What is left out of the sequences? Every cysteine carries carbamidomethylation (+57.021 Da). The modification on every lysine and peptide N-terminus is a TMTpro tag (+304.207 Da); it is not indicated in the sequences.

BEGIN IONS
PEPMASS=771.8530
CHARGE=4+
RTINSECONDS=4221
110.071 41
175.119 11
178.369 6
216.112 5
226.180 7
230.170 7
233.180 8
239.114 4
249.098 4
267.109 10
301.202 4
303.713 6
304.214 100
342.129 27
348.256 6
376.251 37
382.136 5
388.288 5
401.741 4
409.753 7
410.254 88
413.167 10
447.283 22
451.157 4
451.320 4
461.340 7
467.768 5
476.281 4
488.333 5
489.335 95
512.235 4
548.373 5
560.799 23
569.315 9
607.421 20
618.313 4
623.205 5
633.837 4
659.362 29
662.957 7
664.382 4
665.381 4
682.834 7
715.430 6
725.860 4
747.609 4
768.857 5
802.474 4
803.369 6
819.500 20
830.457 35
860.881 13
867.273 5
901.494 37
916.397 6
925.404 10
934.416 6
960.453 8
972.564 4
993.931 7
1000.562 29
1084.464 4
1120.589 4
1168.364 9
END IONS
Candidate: AIPEDAVHEDS[+79.9663]GDEDGEDPDKR
P(correct): 0.99
Modified residues: phosphorylation on S11
Chemical formula: C112[13C]14H197N30[15N]4O53P
Monoisotopic mass: 3083.3854 Da
Taxon: Mus musculus
Peptide ends: one end was not made by the enzyme
Fragment matches:
110.071: immonium H
175.119: y1
239.114: int HE-CO
249.098: int HE-H2O
267.109: int HE
304.214: y2^2+
342.129: int PED
348.256: a1
376.251: b1
382.136: int HED
401.741: y4-NH3^2+
410.254: y4^2+
413.167: int PEDA
461.340: a2
467.768: y5^2+
489.335: b2
512.235: int PEDAV
560.799: y7^2+
569.315: b8^2+
607.421: y2
618.313: y8^2+
633.837: b9^2+
682.834: y9^2+
715.430: b4
725.860: b11-H3PO4^2+
768.857: y11^2+
802.474: y4-NH3
819.500: y4
830.457: b5
901.494: b6
972.564: a7
993.931: y15-H3PO4^2+
1000.562: b7
1084.464: b18-H3PO4^2+
1120.589: y7

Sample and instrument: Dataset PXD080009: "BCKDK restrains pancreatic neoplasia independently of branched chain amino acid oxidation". Organism of origin: Mus musculus. Sample details: material: pancreas tissue; extract: phosphopeptide enrichment (Fe-NTA). Enzyme used for proteolysis: trypsin. The instrument was Orbitrap Fusion Lumos, and the fragmentation method was HCD.